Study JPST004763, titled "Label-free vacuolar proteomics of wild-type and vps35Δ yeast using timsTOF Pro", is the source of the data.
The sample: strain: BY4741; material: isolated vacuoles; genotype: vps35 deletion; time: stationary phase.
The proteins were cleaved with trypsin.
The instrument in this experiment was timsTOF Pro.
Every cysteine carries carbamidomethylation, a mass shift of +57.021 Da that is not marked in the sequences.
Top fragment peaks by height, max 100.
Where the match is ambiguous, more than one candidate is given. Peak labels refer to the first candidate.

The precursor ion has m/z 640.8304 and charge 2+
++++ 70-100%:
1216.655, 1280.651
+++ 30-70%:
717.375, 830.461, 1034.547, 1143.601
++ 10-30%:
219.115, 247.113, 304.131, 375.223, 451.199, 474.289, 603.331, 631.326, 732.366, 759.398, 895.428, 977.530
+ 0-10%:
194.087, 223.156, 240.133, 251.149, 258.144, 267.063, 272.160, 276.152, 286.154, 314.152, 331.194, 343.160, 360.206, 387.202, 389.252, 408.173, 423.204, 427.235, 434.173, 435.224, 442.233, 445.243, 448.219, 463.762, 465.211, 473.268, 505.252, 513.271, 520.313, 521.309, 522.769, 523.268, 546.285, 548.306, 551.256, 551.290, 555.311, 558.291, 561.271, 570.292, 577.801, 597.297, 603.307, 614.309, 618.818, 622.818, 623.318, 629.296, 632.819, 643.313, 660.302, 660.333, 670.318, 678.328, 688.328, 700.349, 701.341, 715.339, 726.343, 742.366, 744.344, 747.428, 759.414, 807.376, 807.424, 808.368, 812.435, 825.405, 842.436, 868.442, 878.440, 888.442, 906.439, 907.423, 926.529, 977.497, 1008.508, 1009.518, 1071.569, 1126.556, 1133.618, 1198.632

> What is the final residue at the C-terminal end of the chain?
K, that is, lysine.

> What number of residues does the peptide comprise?
It contains 11 residues.

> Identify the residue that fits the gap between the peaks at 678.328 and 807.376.
The observed gap, 129.048, agrees with the residue mass of glutamate (E), 129.043.

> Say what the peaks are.
y2 = 276.152; y3 = 375.223; y4 = 474.289; y5 = 603.331; y6 = 717.375; y7 = 830.461; y8 = 977.530; y9 = 1034.547; y10 = 1133.618; b2 = 247.113; b3 = 304.131; b4 = 451.199; b6 = 678.328; b7 = 807.376; b8 = 906.439; y2-H2O = 258.144; y6-NH3 = 700.349; y7-H2O = 812.435; b3-CH4SO = 240.133; b4-CH4SO = 387.202; b8-CH4SO = 842.436; a2 = 219.115; a4 = 423.204; a8 = 878.440; parent = 1280.651; int NEV = 343.160

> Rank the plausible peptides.
M[+15.9949]VGFLNEVVEK (almost certain)